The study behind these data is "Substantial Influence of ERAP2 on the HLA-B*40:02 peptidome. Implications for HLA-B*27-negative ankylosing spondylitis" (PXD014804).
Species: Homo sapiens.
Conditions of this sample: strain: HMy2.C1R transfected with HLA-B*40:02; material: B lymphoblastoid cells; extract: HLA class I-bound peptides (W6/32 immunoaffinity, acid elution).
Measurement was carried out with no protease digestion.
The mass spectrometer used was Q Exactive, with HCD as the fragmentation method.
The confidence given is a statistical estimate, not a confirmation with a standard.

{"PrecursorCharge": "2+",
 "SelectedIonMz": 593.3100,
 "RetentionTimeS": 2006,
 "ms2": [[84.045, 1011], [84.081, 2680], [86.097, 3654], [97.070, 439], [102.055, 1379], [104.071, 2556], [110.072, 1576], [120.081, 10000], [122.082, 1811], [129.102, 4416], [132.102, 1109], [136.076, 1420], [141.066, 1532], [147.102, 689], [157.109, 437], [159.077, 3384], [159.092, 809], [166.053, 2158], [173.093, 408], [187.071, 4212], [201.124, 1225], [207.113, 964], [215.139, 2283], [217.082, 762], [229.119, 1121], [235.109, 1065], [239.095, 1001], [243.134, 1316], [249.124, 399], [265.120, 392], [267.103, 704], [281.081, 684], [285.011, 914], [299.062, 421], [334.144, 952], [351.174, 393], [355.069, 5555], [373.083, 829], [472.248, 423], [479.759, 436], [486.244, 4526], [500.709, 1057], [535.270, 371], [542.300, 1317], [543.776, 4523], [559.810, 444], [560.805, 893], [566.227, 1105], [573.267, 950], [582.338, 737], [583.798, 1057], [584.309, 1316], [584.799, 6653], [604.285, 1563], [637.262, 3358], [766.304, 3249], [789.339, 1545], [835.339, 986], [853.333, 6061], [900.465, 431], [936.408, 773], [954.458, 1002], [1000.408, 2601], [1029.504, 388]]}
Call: REFGNPNRPV
Match confidence: 98%
Share of listed intensity explained: 28%; Bonds covered: 5 of 9; Species: Homo sapiens; Observed mass: 1184.605 Da; Order taken from the database: F3-N5, N7-R8, P9-V10
Fragment matches: {"immonium F": 120.081, "precursor-NH3++": 584.799, "b8++": 486.244, "y2+": 215.139, "b5+": 604.285, "immonium E": 102.055, "precursor-H2O++": 584.309, "immonium E-H2O": 84.045, "b8-NH3+": 954.458, "y5+": 582.338, "y8+": 900.465, "b6++": 351.174, "y9+": 1029.504}
Probable co-eluting peptide: GEFSEAREDM[+15.9949] [z=2] - y1+ 166.053, b2+ 187.071, y2+ 281.081, y4+ 566.227, y5+ 637.262, y6+ 766.304, y7+ 853.333, y8+ 1000.408